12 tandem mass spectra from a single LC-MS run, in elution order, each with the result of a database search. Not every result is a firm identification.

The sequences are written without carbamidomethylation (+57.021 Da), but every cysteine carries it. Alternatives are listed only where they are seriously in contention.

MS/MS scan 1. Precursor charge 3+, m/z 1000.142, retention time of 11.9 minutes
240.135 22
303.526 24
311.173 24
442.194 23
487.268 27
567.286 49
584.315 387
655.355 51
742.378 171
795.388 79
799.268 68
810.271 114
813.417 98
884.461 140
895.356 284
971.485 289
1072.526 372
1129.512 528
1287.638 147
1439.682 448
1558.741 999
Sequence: KQQEAEEAGSAPAAAPSSSGATSAASAPPAGSR isolated at M+1
Certainty: 0.90
Modifications: none
Theoretical neutral mass: 2996.4071 Da
Measured neutral mass: 2997.404 Da (M+1 peak)
Marked peaks: b(2)-NH3 (240.14) | internal APAA (311.17) | y(5) (487.27) | b(5)-H2O (567.29) | y(6) (584.32) | y(7) (655.36) | y(8) (742.38) | y(9) (813.42) | y(10) (884.46) | y(11) (971.49) | y(12) (1072.53) | b(11) (1129.51) | y(15) (1287.64) | b(15) (1439.68) | y(18) (1558.74)

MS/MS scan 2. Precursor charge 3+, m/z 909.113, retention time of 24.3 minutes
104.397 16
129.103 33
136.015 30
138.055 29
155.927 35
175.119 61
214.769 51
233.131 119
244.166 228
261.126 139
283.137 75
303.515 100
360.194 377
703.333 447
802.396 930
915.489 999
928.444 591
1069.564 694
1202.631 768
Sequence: M(ox)LVTNDTKDEEQTSTVIVNETSPR isolated at M+2
Certainty: 0.90
Modifications: oxidation on M1
Theoretical neutral mass: 2722.2967 Da
Measured neutral mass: 2724.317 Da (M+2 peak)
Marked peaks: y(1) (175.12) | a(2) (233.13) | b(2) (261.13) | b(3) (360.19) | y(6) (703.33) | y(7) (802.40) | y(8) (915.49) | y(11) (1202.63)

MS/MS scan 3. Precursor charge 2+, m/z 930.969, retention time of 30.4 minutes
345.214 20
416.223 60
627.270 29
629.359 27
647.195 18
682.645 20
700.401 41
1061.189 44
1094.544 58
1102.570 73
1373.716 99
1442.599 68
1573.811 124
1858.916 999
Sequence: SAADAAGTISESVAGGVAPTK isolated at M+1
Certainty: 0.90
Modifications: none
Theoretical neutral mass: 1858.9272 Da
Measured neutral mass: 1859.923 Da (M+1 peak)
Marked peaks: y(3) (345.21) | b(8)-H2O (627.27) | y(7) (629.36) | y(8) (700.40) | y(12) (1102.57) | y(15) (1373.72)

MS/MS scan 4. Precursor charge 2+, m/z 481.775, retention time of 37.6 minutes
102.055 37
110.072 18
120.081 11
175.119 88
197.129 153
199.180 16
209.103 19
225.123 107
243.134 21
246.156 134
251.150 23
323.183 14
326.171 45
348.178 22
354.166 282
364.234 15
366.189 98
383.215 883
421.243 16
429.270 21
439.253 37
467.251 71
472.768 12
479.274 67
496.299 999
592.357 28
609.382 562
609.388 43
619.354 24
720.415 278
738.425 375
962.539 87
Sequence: ELE(-h2o)LIHAR
Certainty: 0.45
Close rivals: E(-h2o)LELIHAR - 0.40
Measured neutral mass: 961.535 Da
Marked peaks (first sequence): a(1) (102.06) | Imm-H (110.07) | y(1) (175.12) | internal HA (209.10) | b(2)-H2O (225.12) | b(2) (243.13) | y(2) (246.16) | internal IH (251.15) | a(3) (326.17) | b(3) (354.17) | internal LIH (364.23) | y(3)-NH3 (366.19) | y(3) (383.22) | a(4) (439.25) | b(4) (467.25) | precursor-H2O^2+ (472.77) | y(4)-NH3 (479.27) | y(4) (496.30) | y(5)-NH3 (592.36) | y(5) (609.38) | y(6) (720.42) | precursor (962.54)

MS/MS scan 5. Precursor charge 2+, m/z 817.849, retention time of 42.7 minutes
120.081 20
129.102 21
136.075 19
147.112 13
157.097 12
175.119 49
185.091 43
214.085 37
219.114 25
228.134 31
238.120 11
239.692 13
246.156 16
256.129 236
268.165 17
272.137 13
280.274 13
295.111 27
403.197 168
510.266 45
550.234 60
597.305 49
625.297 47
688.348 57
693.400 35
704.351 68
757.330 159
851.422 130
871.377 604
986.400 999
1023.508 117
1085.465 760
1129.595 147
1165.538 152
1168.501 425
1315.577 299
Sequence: (fo)-GVAFM(ox)VDNCSYTAR
Certainty: 0.85
Close rivals: something unlisted - 0.15
Modifications: formylation on the N-terminus and oxidation on M5
Theoretical neutral mass: 1633.6865 Da
Measured neutral mass: 1633.683 Da
Marked peaks: Imm-F (120.08) | Imm-Y (136.08) | a(2) (157.10) | y(1) (175.12) | b(2) (185.09) | internal AF (219.11) | a(3) (228.13) | b(3)-H2O (238.12) | y(2) (246.16) | b(3) (256.13) | internal FM(ox) (295.11) | b(4) (403.20) | y(4) (510.27) | b(5) (550.23) | y(5) (597.31) | y(6) (757.33) | y(7) (871.38) | y(8) (986.40) | y(9) (1085.47) | y(10)-CH4SO (1168.50) | y(11)-CH4SO (1315.58)

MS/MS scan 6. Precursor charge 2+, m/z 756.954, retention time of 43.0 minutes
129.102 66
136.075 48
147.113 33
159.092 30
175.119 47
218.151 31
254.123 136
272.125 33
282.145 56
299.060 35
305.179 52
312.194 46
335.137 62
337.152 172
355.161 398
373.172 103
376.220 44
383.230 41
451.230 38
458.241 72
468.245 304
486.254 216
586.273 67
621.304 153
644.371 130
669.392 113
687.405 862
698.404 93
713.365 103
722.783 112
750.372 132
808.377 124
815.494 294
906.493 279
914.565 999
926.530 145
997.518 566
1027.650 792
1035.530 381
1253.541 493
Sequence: (fo)-VGSTLIVKPTIASAK
Certainty: 0.90
Modifications: formylation on the N-terminus
Theoretical neutral mass: 1511.8923 Da
Measured neutral mass: 1511.893 Da
Marked peaks: y(1)-H2O (129.10) | y(1) (147.11) | y(2) (218.15) | b(3) (272.13) | y(3) (305.18) | internal PTI (312.19) | b(4)-H2O (355.16) | b(4) (373.17) | y(4) (376.22) | internal PTIA (383.23) | b(5)-H2O (468.25) | b(5) (486.25) | y(7)-H2O (669.39) | y(7) (687.41) | b(7) (698.40) | y(8) (815.49) | y(9) (914.57) | y(10) (1027.65)

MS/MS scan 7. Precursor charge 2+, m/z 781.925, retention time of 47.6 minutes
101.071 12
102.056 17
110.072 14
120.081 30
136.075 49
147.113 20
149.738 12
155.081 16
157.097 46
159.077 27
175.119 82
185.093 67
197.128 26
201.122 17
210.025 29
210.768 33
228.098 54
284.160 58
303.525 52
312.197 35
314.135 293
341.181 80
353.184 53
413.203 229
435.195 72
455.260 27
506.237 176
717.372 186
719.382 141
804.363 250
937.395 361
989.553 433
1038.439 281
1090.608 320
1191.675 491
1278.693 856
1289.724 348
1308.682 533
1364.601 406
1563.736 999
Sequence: SPVSTTSLSDSVLLR isolated at M+1
Certainty: 0.85
Close rivals: something unlisted - 0.15
Modifications: none
Theoretical neutral mass: 1560.8359 Da
Measured neutral mass: 1561.835 Da (M+1 peak)
Marked peaks: a(2) (157.10) | y(1) (175.12) | b(2) (185.09) | b(3) (284.16) | b(4)-H2O (353.18) | y(9) (989.55) | y(10) (1090.61) | y(11) (1191.68) | y(12) (1278.69)

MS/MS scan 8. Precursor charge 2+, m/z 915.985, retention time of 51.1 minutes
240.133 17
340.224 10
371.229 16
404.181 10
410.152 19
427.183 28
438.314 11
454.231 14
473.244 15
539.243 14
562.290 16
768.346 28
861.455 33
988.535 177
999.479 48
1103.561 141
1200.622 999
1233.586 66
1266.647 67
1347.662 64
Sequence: GTVLLM(ox)PN(deam)GSSIITSAPR
Certainty: 0.90
Modifications: oxidation on M6 and deamidation on N8
Theoretical neutral mass: 1829.9557 Da
Measured neutral mass: 1829.955 Da
Marked peaks: b(3)-H2O (240.13) | b(4) (371.23) | y(10) (988.54) | y(11) (1103.56) | y(12) (1200.62) | y(13) (1347.66)

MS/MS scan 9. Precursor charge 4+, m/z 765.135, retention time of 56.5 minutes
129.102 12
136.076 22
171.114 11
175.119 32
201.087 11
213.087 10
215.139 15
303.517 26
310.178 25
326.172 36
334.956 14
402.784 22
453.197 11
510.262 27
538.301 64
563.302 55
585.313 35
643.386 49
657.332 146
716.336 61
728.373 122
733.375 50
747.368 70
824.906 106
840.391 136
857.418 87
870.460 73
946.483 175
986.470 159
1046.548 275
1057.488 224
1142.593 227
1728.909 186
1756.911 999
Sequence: TPARPQPAGN(deam)GRPAVVGEPFAEEAFAYTR
Certainty: 0.85
Close rivals: something unlisted - 0.15
Modifications: deamidation on N10
Theoretical neutral mass: 3056.5104 Da
Measured neutral mass: 3056.511 Da
Marked peaks: Imm-Y (136.08) | a(2) (171.11) | y(1) (175.12) | internal AE (201.09) | y(4) (510.26) | y(5) (657.33) | y(6) (728.37) | y(7)-NH3 (840.39) | y(7) (857.42) | b(18)-NH3^2+ (870.46) | y(8) (986.47) | y(9) (1057.49) | a(18) (1728.91) | b(18) (1756.91)

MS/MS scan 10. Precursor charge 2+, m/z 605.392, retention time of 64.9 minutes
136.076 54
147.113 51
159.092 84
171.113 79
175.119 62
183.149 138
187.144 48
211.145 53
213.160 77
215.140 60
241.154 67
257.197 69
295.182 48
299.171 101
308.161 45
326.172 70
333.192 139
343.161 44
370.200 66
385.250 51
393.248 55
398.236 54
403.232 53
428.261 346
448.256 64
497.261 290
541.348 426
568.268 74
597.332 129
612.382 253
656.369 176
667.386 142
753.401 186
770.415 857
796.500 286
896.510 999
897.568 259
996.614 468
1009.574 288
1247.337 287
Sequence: VLVTAIGLGLPR isolated at M+1
Certainty: 0.99
Modifications: none
Theoretical neutral mass: 1207.7652 Da
Measured neutral mass: 1208.769 Da (M+1 peak)
Marked peaks: y(1) (175.12) | b(2) (213.16) | y(3) (385.25) | y(6) (612.38) | y(8) (796.50) | y(9) (897.57) | y(10) (996.61)

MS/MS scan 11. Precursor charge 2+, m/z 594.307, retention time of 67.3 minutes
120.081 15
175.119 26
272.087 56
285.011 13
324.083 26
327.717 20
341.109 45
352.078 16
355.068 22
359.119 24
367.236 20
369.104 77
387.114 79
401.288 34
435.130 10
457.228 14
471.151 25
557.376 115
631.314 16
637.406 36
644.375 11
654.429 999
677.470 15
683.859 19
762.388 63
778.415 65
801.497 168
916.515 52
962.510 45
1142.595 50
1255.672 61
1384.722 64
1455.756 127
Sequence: (fo)-ENDFPGVILR
Certainty: 0.85
Close rivals: something unlisted - 0.15
Modifications: formylation on the N-terminus
Theoretical neutral mass: 1186.5982 Da
Measured neutral mass: 1186.599 Da
Marked peaks: Imm-F (120.08) | y(1) (175.12) | b(2) (272.09) | y(6)^2+ (327.72) | a(3) (359.12) | internal PGVI (367.24) | b(3)-H2O (369.10) | b(3) (387.11) | y(3) (401.29) | y(5) (557.38) | y(6)-NH3 (637.41) | y(6) (654.43) | y(7) (801.50) | y(8) (916.52)

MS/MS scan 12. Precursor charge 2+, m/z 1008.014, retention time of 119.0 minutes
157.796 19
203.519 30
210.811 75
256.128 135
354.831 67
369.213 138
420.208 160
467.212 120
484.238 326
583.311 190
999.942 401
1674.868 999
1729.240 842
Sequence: (fo)-NLLDVITVAEADDVVGTDK
Certainty: 0.35
Close rivals: something unlisted - 0.65
Measured neutral mass: 2014.013 Da
Marked peaks: b(2) (256.13) | b(3) (369.21) | y(4) (420.21) | b(4)-NH3 (467.21) | b(4) (484.24) | b(5) (583.31)

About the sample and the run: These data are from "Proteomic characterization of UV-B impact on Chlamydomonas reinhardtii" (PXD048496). Derived from Chlamydomonas reinhardtii. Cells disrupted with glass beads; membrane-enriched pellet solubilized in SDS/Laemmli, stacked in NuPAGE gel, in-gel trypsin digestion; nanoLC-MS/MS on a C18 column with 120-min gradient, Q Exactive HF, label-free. Experimental condition: material: cells, membrane-enriched pellet; treatment: control (UV-B blocked); time: 16 h; medium: High Salt Medium. The proteins underwent trypsin digestion. The peptides were measured on Q Exactive HF.